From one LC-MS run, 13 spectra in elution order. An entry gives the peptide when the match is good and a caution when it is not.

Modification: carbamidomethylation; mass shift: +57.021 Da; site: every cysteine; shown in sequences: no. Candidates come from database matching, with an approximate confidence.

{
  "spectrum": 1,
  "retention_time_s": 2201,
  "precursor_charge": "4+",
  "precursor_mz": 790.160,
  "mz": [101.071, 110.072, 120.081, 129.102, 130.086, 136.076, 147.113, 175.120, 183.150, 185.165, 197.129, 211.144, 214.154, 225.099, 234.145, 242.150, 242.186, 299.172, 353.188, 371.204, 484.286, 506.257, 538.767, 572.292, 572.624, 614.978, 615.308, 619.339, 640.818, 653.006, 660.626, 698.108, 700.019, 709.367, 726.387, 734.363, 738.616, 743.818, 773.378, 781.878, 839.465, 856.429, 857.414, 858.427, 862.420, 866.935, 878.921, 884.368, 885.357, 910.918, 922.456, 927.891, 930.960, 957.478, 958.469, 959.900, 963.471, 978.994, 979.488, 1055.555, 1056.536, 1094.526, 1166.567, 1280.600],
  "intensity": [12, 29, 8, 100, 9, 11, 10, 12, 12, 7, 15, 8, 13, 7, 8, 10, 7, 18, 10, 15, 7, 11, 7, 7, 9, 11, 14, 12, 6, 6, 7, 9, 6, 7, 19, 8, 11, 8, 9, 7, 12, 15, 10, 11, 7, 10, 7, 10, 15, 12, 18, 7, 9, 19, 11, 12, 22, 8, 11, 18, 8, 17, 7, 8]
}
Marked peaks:
  147.11 y1
  234.15 y2
  371.20 y3
  484.29 y4
  726.39 y6
  839.47 y7
  1055.56 y9
  242.15 b2
  781.88 b12 2+
  866.94 b14 2+
  930.96 b15 2+
  773.38 b19 3+
  129.10 y1-H2O
  130.09 y1-NH3
  709.37 y6-NH3
  1166.57 y10-NH3
  353.19 b3-NH3
  1280.60 b10-NH3
  640.82 b10-NH3 2+
  858.43 b14-NH3 2+
  922.46 b15-NH3 2+
  978.99 b16-NH3 2+
  101.07 a1
  214.15 a2
  299.17 GLQ internal
  110.07 immonium H
  979.49 b16-NH3 2+ iso1
Putative IDs: {"QLQQQREEKEQHGLQLQSEINQLHSK at M+1": "very likely"}

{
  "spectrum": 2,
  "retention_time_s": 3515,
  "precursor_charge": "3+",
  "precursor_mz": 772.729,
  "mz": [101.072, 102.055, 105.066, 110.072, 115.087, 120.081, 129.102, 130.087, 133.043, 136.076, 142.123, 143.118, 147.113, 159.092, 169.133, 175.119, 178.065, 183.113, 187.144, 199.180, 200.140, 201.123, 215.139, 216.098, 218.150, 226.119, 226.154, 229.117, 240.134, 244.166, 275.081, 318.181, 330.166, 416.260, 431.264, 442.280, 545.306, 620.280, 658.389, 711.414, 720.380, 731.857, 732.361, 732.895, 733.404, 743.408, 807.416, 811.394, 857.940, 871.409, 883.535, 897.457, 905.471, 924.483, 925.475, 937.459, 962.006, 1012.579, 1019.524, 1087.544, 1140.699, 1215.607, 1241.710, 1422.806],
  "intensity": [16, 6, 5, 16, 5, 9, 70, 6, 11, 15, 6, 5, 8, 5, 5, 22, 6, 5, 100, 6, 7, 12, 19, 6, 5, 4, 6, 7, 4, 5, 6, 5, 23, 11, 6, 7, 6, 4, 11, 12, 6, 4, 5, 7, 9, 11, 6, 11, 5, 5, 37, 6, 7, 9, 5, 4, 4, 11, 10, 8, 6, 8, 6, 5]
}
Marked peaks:
  175.12 y1
  416.26 y4
  545.31 y5
  658.39 y6
  883.54 y8
  1012.58 y9
  1241.71 y11
  743.41 y13 2+
  937.46 y16 2+
  215.14 b2
  330.17 b3
  711.41 y13-CH4SO 2+
  905.47 y16-CH4SO 2+
  187.14 a2
  102.06 immonium E
  133.04 immonium C(cam)
Putative IDs: {"TIDLCNNPM(+15.99)TKEPKLEAAVR": "near certain"}

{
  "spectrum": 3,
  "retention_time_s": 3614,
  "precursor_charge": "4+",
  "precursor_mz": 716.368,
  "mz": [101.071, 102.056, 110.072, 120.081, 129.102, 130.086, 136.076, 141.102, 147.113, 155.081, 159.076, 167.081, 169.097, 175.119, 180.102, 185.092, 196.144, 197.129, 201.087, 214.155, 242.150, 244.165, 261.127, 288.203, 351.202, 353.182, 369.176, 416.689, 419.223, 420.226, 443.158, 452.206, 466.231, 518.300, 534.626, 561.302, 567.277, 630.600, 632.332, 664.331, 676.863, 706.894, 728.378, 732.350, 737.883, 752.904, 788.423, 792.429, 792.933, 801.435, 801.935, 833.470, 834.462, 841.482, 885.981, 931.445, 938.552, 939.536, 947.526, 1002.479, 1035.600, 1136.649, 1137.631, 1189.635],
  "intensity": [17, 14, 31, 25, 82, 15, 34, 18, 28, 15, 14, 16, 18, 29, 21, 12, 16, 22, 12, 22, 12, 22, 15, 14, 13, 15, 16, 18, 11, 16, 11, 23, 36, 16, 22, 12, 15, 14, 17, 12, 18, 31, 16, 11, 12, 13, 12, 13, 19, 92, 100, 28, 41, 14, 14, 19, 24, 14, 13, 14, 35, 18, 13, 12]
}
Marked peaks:
  147.11 y1
  841.48 y7
  938.55 y8
  1035.60 y9
  518.30 y9 2+
  1136.65 y10
  752.90 y14 2+
  801.44 y15 2+
  534.63 y15 3+
  261.13 b2
  129.10 y1-H2O
  130.09 y1-NH3
  242.15 y4-H2O 2+
  792.43 y15-H2O 2+
  792.93 y15-NH3 2+
  197.13 b2-CH4SO
  351.20 PPGV internal
  369.18 PGVD internal
  420.23 PAPPG internal
  466.23 PPGVD internal
  567.28 PPGVDT internal
  102.06 immonium E
  120.08 immonium F
  801.94 y15 2+ iso1
Putative IDs: {"IM(+15.99)NSFGPSAATPAPPGVDTPPPSRPEKK": "very likely"}

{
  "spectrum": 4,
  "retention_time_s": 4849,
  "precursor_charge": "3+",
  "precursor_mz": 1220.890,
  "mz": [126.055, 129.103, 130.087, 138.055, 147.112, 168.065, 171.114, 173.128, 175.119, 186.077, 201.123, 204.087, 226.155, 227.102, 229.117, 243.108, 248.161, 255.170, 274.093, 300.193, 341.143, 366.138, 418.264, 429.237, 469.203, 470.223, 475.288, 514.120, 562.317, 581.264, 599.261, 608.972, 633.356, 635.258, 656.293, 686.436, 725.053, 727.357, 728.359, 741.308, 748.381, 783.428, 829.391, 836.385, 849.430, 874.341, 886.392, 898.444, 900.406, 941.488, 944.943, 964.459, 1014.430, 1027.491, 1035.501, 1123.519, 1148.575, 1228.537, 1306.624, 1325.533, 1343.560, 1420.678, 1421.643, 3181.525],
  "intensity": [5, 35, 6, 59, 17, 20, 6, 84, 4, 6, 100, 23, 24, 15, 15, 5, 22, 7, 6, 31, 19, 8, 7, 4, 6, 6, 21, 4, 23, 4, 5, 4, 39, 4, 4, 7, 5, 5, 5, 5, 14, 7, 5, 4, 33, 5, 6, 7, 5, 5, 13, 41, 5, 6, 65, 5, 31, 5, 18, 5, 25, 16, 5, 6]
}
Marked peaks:
  147.11 y1
  248.16 y2
  418.26 y4
  475.29 y5
  562.32 y6
  633.36 y7
  748.38 y8
  849.43 y9
  964.46 y10
  1035.50 y11
  1148.58 y12
  1306.62 y14
  1420.68 y15
  944.94 y19 2+
  201.12 b2
  300.19 b3
  429.24 b4
  783.43 b7
  898.44 b8
  1027.49 b9
  886.39 b16 2+
  129.10 y1-H2O
  130.09 y1-NH3
  173.13 a2
  171.11 GL internal
  226.16 PK internal
  227.10 EP internal
  229.12 VE internal
  243.11 NQ internal
  341.14 PEN internal
  469.20 PENQ internal
  470.22 PKED internal
  727.36 PKEDEK internal
  728.36 PKEDEK internal iso1
Putative IDs: {"SLVEPKEDEKGDDVDDPENQNSALADTDASGGLTK at M+1": "likely", "SLVEPKEDEKGDDVDDPEN(+0.98)QNSALADTDASGGLTK": "long shot", "SLVEPKEDEKGDDVDDPENQ(+0.98)NSALADTDASGGLTK": "long shot"}

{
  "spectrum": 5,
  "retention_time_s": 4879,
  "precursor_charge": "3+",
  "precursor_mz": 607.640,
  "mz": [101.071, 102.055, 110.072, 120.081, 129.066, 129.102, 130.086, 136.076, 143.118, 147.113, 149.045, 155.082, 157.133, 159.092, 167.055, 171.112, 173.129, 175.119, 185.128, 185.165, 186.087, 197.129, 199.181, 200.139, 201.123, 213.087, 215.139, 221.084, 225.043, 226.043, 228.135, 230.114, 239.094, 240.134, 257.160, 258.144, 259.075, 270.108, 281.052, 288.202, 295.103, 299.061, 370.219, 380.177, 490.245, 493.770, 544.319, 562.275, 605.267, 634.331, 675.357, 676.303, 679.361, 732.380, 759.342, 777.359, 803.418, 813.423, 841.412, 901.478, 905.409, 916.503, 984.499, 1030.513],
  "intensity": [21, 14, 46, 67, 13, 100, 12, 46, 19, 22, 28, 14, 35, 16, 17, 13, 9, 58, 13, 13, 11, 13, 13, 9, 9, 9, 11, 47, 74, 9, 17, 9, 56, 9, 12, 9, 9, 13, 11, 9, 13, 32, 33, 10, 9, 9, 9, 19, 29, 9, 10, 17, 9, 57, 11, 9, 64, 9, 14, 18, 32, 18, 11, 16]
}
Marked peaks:
  175.12 y1
  288.20 y2
  562.28 y4
  675.36 y5
  732.38 y6
  803.42 y7
  916.50 y8
  490.25 b4
  605.27 b5
  676.30 b6
  777.36 b7
  905.41 b8
  759.34 b7-H2O
  380.18 b7-H2O 2+
  841.41 b8-CH4SO
  101.07 immonium Q
Putative IDs: {"RSVM(+15.99)DATQIAGLNCLR": "near certain"}

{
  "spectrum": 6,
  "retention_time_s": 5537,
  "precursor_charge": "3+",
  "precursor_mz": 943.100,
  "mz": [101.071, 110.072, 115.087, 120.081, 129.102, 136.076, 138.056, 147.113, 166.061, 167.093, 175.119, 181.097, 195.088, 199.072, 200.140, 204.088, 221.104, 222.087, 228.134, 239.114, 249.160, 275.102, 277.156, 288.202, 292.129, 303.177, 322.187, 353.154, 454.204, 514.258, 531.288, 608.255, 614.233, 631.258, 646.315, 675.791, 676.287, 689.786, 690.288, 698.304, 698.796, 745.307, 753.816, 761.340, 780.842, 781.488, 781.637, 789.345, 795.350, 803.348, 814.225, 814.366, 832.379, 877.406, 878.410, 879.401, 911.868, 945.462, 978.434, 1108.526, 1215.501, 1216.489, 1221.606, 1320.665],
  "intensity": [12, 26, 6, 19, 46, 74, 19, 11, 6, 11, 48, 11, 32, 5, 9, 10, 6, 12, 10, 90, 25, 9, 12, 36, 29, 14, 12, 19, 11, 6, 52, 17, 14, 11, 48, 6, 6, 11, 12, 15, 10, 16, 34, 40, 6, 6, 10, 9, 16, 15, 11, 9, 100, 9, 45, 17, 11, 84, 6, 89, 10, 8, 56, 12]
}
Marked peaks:
  175.12 y1
  288.20 y2
  531.29 y4
  646.32 y5
  761.34 y6
  832.38 y7
  945.46 y8
  1108.53 y9
  1221.61 y10
  1320.67 y11
  239.11 b2
  353.15 b3
  454.20 b4
  614.23 b5
  1215.50 b11
  608.26 b11 2+
  689.79 b12 2+
  753.82 b13 2+
  803.35 b14 2+
  514.26 y4-NH3
  814.37 y7-H2O
  221.10 b2-H2O
  795.35 b7-H2O
  745.31 b13-NH3 2+
  200.14 KA internal
  228.13 QV internal
  249.16 LY-CO internal
  277.16 LY internal
  292.13 YQ internal
  101.07 immonium Q
  110.07 immonium H
  136.08 immonium Y
  690.29 b12 2+ iso1
Putative IDs: {"THNTCKAEGSEYQVLYIADDNEIR at M+1": "very likely"}

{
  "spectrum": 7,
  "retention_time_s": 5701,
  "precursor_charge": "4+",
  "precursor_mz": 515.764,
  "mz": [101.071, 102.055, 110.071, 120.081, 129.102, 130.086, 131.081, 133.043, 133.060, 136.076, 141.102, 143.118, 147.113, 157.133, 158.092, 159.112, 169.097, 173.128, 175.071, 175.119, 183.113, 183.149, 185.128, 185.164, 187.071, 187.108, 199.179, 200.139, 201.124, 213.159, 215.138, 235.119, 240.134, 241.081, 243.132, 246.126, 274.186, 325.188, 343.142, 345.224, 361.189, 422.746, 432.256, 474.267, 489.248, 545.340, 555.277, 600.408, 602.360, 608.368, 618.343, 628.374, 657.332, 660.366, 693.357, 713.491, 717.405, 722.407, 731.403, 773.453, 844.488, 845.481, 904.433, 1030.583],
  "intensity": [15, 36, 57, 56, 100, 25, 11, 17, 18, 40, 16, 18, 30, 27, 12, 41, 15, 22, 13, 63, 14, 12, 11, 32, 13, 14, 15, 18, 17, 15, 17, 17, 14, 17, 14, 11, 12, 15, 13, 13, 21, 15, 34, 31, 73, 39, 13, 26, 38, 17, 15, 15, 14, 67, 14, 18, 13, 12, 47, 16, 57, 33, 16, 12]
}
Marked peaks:
  175.12 y1
  474.27 y4
  602.36 y5
  731.40 y6
  844.49 y7
  422.75 y7 2+
  1030.58 y9
  489.25 b4
  657.33 b6
  158.09 y1-NH3
  102.06 immonium E
  133.04 immonium C(cam)
Putative IDs: {"KCSLPAEEDSVLEKLGER": "near certain"}

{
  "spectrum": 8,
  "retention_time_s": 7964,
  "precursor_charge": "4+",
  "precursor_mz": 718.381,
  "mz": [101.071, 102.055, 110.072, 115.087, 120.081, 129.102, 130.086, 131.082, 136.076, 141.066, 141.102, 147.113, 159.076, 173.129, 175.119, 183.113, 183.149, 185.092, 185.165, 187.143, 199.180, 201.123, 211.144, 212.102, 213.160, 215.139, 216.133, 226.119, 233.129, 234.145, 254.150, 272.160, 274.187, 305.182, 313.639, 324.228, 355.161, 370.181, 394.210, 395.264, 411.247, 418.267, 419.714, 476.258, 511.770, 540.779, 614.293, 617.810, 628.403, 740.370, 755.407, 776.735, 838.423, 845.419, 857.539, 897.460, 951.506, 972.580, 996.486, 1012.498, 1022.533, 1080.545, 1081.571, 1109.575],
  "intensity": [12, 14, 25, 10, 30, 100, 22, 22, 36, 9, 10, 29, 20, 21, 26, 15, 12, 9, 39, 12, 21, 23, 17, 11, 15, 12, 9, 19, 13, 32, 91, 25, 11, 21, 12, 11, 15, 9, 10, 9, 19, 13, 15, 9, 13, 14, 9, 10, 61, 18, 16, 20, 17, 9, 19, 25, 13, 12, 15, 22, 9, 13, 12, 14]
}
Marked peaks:
  147.11 y1
  234.15 y2
  305.18 y3
  418.27 y4
  628.40 y6
  857.54 y8
  972.58 y9
  776.74 y20 3+
  159.08 b2
  272.16 b3
  897.46 b9
  129.10 y1-H2O
  130.09 y1-NH3
  216.13 y2-H2O
  201.12 y4-NH3 2+
  141.07 b2-H2O
  254.15 b3-H2O
  131.08 a2
  324.23 PLL internal
  395.26 PLLA internal
  102.06 immonium E
Putative IDs: {"ASLLSAPPCRDIVIEM(+15.99)EDTKPLLASK": "very likely"}

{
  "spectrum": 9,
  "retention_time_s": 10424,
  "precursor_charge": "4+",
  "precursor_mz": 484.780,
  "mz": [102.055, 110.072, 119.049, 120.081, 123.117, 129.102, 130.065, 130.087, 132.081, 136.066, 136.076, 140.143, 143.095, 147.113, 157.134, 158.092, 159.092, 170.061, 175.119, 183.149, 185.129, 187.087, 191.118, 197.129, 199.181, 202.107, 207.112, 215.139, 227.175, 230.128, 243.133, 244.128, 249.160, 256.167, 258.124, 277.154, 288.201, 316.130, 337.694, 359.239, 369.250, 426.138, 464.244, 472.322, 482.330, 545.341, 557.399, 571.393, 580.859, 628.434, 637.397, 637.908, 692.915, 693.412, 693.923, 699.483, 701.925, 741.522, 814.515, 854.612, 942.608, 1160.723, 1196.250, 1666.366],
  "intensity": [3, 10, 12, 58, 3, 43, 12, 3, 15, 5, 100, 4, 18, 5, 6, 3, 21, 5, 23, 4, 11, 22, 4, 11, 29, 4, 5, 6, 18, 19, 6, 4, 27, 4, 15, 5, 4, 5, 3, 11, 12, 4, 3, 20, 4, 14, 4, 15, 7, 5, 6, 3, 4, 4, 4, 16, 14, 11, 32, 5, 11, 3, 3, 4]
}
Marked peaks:
  175.12 y1
  288.20 y2
  359.24 y3
  472.32 y4
  571.39 y5
  699.48 y6
  814.52 y7
  942.61 y8
  545.34 y9 2+
  1160.72 y10
  580.86 y10 2+
  637.40 y11 2+
  701.93 y12 2+
  277.15 b2
  158.09 y1-NH3
  692.92 y12-H2O 2+
  693.41 y12-NH3 2+
  249.16 a2
  157.13 LA-CO internal
  185.13 LA internal
  215.14 EL-CO internal
  230.13 AW-CO internal
  243.13 EL internal
  244.13 KD internal
  258.12 AW internal
  316.13 WE internal
  102.06 immonium E
  120.08 immonium F
  136.08 immonium Y
  159.09 immonium W
Putative IDs: {"LYAWELAFKDKVLAIR": "near certain"}

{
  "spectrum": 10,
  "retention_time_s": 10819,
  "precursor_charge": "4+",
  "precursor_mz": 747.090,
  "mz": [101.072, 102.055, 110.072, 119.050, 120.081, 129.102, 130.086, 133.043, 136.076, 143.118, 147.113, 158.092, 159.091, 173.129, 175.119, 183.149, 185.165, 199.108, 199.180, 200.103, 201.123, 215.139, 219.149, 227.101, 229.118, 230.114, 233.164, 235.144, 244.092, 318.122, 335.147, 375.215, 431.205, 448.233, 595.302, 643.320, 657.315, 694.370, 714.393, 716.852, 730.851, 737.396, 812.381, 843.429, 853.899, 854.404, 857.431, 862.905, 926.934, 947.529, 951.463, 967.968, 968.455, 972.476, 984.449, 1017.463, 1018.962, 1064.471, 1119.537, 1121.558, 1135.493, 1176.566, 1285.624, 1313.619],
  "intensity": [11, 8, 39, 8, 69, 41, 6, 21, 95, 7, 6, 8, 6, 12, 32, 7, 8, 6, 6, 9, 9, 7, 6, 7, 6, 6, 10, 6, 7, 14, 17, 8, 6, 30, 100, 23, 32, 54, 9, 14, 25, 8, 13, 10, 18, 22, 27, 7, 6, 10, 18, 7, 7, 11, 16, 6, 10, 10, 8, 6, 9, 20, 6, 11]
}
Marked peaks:
  175.12 y1
  335.15 y2
  448.23 y3
  595.30 y4
  694.37 y5
  857.43 y6
  1017.46 y7
  375.22 b3
  714.39 b6
  843.43 b7
  972.48 b8
  1119.54 b9
  1176.57 b10
  1313.62 b11
  657.32 b11 2+
  730.85 b12 2+
  812.38 b13 2+
  862.91 b14 2+
  926.93 b15 2+
  984.45 b16 2+
  1064.47 b17 2+
  158.09 y1-NH3
  318.12 y2-NH3
  431.21 y3-NH3
  853.90 b14-H2O 2+
  1285.62 a11
  199.11 PE-CO internal
  227.10 PE internal
  230.11 TQ internal
  244.09 QD internal
  101.07 immonium Q
  102.06 immonium E
  110.07 immonium H
  120.08 immonium F
  133.04 immonium C(cam)
  136.08 immonium Y
  854.40 b14-H2O 2+ iso1
Putative IDs: {"FARLPEEEFGHFYTQDCYVFLCR at M+1": "very likely"}

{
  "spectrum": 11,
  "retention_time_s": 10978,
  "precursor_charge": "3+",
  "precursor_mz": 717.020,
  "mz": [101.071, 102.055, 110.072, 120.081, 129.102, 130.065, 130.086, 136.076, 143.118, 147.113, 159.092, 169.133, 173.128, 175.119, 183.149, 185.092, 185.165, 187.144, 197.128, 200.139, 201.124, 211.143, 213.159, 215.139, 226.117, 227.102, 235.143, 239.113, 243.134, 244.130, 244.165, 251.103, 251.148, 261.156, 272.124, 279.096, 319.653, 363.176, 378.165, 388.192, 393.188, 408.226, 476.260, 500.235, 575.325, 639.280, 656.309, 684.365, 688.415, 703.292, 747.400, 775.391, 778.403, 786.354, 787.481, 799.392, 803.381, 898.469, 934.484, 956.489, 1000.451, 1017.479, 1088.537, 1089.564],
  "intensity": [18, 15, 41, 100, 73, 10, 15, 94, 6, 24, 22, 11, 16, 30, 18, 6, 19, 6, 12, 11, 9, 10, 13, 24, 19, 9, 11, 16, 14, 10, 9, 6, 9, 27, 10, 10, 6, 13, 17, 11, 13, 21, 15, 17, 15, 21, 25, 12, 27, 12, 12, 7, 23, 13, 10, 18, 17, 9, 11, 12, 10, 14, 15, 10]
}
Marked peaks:
  147.11 y1
  261.16 y2
  408.23 y3
  684.37 y5
  799.39 y6
  898.47 y7
  656.31 b5
  803.38 b6
  1017.48 b8
  129.10 y1-H2O
  130.09 y1-NH3
  244.13 y2-NH3
  639.28 b5-NH3
  319.65 b5-H2O 2+
  786.35 b6-NH3
  393.19 b6-H2O 2+
  1000.45 b8-NH3
  500.24 b8-H2O 2+
  101.07 a1
  251.10 DY-CO internal
  279.10 DY internal
  378.17 YVD internal
  102.06 immonium E
  120.08 immonium F
  136.08 immonium Y
Putative IDs: {"QNRQEFVDAYVDYIFNK": "near certain"}

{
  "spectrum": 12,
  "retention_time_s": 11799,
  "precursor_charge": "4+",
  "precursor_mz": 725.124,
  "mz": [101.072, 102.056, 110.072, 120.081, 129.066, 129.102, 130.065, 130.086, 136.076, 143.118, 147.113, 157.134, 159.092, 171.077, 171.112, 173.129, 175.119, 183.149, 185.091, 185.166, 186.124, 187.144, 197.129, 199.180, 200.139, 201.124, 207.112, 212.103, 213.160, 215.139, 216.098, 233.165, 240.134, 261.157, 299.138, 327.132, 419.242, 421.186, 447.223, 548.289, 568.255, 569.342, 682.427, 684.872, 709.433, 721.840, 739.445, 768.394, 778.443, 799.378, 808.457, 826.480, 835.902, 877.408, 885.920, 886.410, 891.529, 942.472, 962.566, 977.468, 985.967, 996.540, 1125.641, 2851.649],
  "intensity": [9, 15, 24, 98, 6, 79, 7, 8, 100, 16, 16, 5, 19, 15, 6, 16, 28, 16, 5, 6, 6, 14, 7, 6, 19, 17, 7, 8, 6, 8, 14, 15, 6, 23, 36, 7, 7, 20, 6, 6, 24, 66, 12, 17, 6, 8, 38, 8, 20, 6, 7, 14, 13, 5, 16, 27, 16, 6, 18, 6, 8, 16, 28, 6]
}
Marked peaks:
  147.11 y1
  261.16 y3
  421.19 y4
  568.26 y5
  721.84 y12 2+
  885.92 y15 2+
  942.47 y16 2+
  985.97 y17 2+
  569.34 b5
  682.43 b6
  739.45 b7
  826.48 b8
  129.10 y1-H2O
  130.09 y1-NH3
  186.12 y2-H2O
  877.41 y15-NH3 2+
  977.47 y17-NH3 2+
  808.46 b8-H2O
  996.54 b10-H2O
  120.08 immonium F
  159.09 immonium W
Putative IDs: {"RLIADLGSTSITNLGFRDNWVFCGGK": "very likely"}

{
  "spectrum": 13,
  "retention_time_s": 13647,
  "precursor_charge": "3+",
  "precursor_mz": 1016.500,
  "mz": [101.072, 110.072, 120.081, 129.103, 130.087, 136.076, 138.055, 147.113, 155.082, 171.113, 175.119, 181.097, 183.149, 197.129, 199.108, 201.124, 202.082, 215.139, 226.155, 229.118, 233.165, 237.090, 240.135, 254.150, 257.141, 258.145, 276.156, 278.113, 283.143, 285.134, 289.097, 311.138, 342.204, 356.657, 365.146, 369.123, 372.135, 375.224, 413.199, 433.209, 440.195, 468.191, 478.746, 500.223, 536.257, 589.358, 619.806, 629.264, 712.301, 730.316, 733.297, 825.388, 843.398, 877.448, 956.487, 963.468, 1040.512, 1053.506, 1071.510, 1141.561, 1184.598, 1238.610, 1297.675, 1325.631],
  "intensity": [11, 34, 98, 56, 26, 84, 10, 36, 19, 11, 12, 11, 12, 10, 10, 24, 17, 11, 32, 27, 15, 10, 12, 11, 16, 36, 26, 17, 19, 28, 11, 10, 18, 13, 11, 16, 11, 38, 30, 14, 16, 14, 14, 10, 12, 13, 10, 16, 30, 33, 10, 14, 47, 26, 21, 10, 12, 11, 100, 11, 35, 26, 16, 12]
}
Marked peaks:
  147.11 y1
  276.16 y2
  375.22 y3
  589.36 y5
  877.45 y7
  1040.51 y8
  1141.56 y9
  1238.61 y10
  619.81 y10 2+
  1325.63 y11
  285.13 b2
  500.22 b4
  629.26 b5
  730.32 b6
  843.40 b7
  956.49 b8
  478.75 b8 2+
  1071.51 b9
  536.26 b9 2+
  1184.60 b10
  1297.68 b11
  129.10 y1-H2O
  130.09 y1-NH3
  258.15 y2-H2O
  712.30 b6-H2O
  356.66 b6-H2O 2+
  825.39 b7-H2O
  413.20 b7-H2O 2+
  1053.51 b9-H2O
  257.14 a2
  171.11 PT-CO internal
  181.10 PT-H2O internal
  197.13 TL-H2O internal
  199.11 PT internal
  201.12 LD-CO internal
  202.08 NS internal
  215.14 TL internal
  229.12 LD internal
  278.11 YN internal
  283.14 FY-CO internal
  289.10 CQ internal
  311.14 FY internal
  342.20 LLD internal
  365.15 YNS internal
  101.07 immonium Q
  110.07 immonium H
  120.08 immonium F
  136.08 immonium Y
Putative IDs: {"HFTNETLLDILFYNSPTYCQTIVEK at M+1": "likely", "HFTNETLLDILFYN(+0.98)SPTYCQTIVEK": "long shot"}

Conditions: Taxon: Homo sapiens. Recorded for this sample: material: primary fibroblasts; treatment: interleukin 1-beta; extract: cytoplasmic fraction; method: Q Exactive, data-dependent, label-free. Proteins were proteolysed with trypsin. The technique used to fragment the peptides was HCD.